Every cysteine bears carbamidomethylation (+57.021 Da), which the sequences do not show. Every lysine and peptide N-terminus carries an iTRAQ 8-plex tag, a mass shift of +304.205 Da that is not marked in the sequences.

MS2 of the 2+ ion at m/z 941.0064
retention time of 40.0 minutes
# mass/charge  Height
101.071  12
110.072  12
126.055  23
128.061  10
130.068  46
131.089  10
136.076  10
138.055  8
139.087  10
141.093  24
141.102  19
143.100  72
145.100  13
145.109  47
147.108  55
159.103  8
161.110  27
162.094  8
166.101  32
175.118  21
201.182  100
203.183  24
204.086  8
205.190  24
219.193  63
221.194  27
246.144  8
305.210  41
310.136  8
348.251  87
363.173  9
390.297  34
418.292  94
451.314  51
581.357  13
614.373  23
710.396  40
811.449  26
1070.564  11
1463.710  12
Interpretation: IYETPETEYK (firm)
Modified residues: only the fixed ones
Monoisotopic mass: 1880.0029 Da
Intensity explained: 30%
Neutral mass: 1879.998 Da
Order not fixed by the main ion series: P5-E8
What each peak is: 451.31 -> y1, 614.37 -> y2, 1070.56 -> y6, 1463.71 -> y9, 418.29 -> b1, 581.36 -> b2, 710.40 -> b3, 811.45 -> b4, 390.30 -> a1, 136.08 -> immonium Y, 305.21 -> cleaved tag

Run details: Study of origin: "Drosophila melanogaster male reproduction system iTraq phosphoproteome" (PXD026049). Species: Drosophila melanogaster. Recorded for this sample: material: male reproductive system (testis, accessory gland, ejaculatory duct, ejaculatory bulb); extract: TiO2 phosphopeptide enrichment; mixed conditions: Wolbachia wMel-infected and uninfected males, 3 replicates each. The enzyme used for digestion was trypsin. Acquired on Q Exactive HF with HCD.